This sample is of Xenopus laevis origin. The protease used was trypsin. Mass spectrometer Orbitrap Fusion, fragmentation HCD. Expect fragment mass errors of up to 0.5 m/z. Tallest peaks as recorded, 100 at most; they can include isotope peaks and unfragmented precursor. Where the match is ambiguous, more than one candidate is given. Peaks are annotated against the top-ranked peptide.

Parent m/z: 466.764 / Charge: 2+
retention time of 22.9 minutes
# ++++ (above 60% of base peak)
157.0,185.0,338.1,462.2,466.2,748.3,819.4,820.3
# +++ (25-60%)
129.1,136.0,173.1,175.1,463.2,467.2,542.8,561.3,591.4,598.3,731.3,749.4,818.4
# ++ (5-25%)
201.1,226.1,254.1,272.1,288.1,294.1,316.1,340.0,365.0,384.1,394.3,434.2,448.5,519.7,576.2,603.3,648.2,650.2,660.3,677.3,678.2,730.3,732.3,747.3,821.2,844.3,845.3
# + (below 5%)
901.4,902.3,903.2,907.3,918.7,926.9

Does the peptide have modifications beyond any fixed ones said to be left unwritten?
No.

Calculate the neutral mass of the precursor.
M = (m/z − 1.00728) × 2 = 931.513 Da.

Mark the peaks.
294.1 = y2, 365.0 = y3, 462.2 = y4, 576.2 = y5, 677.3 = y6, 748.3 = y7, 819.4 = y8, 185.0 = b2, 129.1 = y1-18, 660.3 = y6-17, 730.3 = y7-18, 157.0 = a2, 463.2 = y4 isotope, 749.4 = y7 isotope

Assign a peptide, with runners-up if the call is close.
IAATNPAFK (secure)

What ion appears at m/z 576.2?
The signal at m/z 576.2 corresponds to y5, namely the last 5 residues (NPAFK), charge 1+.

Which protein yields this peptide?
Uncharacterized protein LOC108719050 isoform X1 (LOC108719050, A0A8J0VJH8), residues 198 to 206; number of other genes with the same peptide: 1.

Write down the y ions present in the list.
y2, y3, y4, y5, y6, y7 and y8.